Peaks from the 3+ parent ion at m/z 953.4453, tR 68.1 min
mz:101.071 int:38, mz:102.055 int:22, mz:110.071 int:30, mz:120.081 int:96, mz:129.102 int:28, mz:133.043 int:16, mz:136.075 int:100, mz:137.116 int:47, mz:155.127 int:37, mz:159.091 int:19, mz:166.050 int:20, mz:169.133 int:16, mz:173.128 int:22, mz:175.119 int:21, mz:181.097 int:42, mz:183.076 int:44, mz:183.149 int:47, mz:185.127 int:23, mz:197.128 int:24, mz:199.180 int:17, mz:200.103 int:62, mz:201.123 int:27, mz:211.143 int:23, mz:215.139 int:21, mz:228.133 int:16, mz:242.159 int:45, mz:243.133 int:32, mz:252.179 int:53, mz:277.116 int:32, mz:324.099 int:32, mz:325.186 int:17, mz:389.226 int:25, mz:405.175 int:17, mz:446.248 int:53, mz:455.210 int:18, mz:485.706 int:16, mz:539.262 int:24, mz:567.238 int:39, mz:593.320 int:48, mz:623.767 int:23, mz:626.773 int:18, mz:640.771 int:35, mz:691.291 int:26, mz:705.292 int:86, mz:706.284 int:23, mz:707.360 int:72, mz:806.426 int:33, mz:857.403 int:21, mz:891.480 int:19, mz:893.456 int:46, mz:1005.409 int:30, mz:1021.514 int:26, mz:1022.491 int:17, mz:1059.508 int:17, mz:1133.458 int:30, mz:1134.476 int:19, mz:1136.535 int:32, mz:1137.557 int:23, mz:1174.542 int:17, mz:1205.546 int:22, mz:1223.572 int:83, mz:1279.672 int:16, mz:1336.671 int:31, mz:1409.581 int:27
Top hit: YC[+57.0215]M[+15.9949]GDR[+10.0083]PVQFEILSDQSVNFGFSK[+8.0142] (0.98)
PTMs: carbamidomethylation on C2, oxidation on M3, a heavy SILAC label on R6 and a heavy SILAC label on K24; Calculated monoisotopic mass: 2857.3170 Da; Precursor error: -1.0 ppm; Explained intensity: 65%; Bonds covered: 17 of 23; Protein's organism: Homo sapiens
Ions assigned:
mz:101.071 int:38 "immonium Q", mz:102.055 int:22 "immonium E", mz:110.071 int:30 "?", mz:120.081 int:96 "immonium F", mz:129.102 int:28 "?", mz:133.043 int:16 "immonium C(cam)", mz:136.075 int:100 "immonium Y", mz:137.116 int:47 "y1-H2O", mz:155.127 int:37 "y1", mz:159.091 int:19 "?", mz:166.050 int:20 "?", mz:169.133 int:16 "PV-CO internal", mz:173.128 int:22 "LS-CO internal", mz:175.119 int:21 "?", mz:181.097 int:42 "?", mz:183.076 int:44 "?", mz:183.149 int:47 "?", mz:185.127 int:23 "?", mz:197.128 int:24 "PV internal", mz:199.180 int:17 "?", mz:200.103 int:62 "?", mz:201.123 int:27 "LS internal", mz:211.143 int:23 "?", mz:215.139 int:21 "EI-CO internal", mz:228.133 int:16 "VQ internal", mz:242.159 int:45 "y2", mz:243.133 int:32 "EI internal", mz:252.179 int:53 "?", mz:277.116 int:32 "FE internal", mz:324.099 int:32 "b2", mz:325.186 int:17 "PVQ internal", mz:389.226 int:25 "y3", mz:405.175 int:17 "QFE internal", mz:446.248 int:53 "y4", mz:455.210 int:18 "?", mz:485.706 int:16 "?", mz:539.262 int:24 "?", mz:567.238 int:39 "b9^2", mz:593.320 int:48 "y5", mz:623.767 int:23 "?", mz:626.773 int:18 "?", mz:640.771 int:35 "b10^2", mz:691.291 int:26 "?", mz:705.292 int:86 "b11^2", mz:706.284 int:23 "?", mz:707.360 int:72 "y6", mz:806.426 int:33 "y7", mz:857.403 int:21 "?", mz:891.480 int:19 "?", mz:893.456 int:46 "y8", mz:1005.409 int:30 "b8", mz:1021.514 int:26 "y9", mz:1022.491 int:17 "?", mz:1059.508 int:17 "?", mz:1133.458 int:30 "b9", mz:1134.476 int:19 "?", mz:1136.535 int:32 "y10", mz:1137.557 int:23 "?", mz:1174.542 int:17 "?", mz:1205.546 int:22 "?", mz:1223.572 int:83 "y11", mz:1279.672 int:16 "?", mz:1336.671 int:31 "y12", mz:1409.581 int:27 "b11"

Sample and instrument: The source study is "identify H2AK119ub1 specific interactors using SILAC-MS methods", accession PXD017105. The sample derives from Homo sapiens. Sample conditions: strain: HEK293T; material: nuclear extract pull-down; extract: mononucleosome pull-down, in-gel digest; bait: H2AK119ub1 mononucleosome and unmodified H2A mononucleosome mixed. The proteins underwent trypsin digestion. The fragmentation method was HCD, and the measurements were made on Q Exactive.